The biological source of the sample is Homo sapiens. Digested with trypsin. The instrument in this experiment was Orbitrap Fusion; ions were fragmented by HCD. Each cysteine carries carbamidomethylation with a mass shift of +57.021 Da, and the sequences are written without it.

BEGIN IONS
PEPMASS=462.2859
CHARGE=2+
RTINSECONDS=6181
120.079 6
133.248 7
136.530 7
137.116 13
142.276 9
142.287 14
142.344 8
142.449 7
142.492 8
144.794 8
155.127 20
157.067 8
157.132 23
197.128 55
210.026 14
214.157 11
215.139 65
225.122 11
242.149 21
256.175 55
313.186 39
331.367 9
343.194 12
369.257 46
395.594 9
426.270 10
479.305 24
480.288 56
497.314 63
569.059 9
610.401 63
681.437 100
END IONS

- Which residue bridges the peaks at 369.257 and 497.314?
  The two peaks differ by 128.057; this matches glutamine (Q), residue mass 128.059.

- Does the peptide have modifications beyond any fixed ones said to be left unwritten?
  Yes, this peptide carries a heavy SILAC label on K8.

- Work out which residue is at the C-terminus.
  K = lysine.

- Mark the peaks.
  155.127 = y1 +K(+8.01), 256.175 = y2 +T, 369.257 = y3 +I, 497.314 = y4 +Q, 610.401 = y5 +L, 681.437 = y6 +A, 137.116 = y1-H2O, 479.305 = y4-H2O, 480.288 = y4-NH3, 225.122 = b2-H2O, 215.139 = a2, 242.149 = internal LQ, 313.186 = internal ALQ, 343.194 = internal QIT, 426.270 = internal LALQ

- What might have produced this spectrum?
  #1 ELALQITK(+8.01) (0.99)

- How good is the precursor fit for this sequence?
  Theoretical m/z = 462.2862, thus error = -0.7 ppm.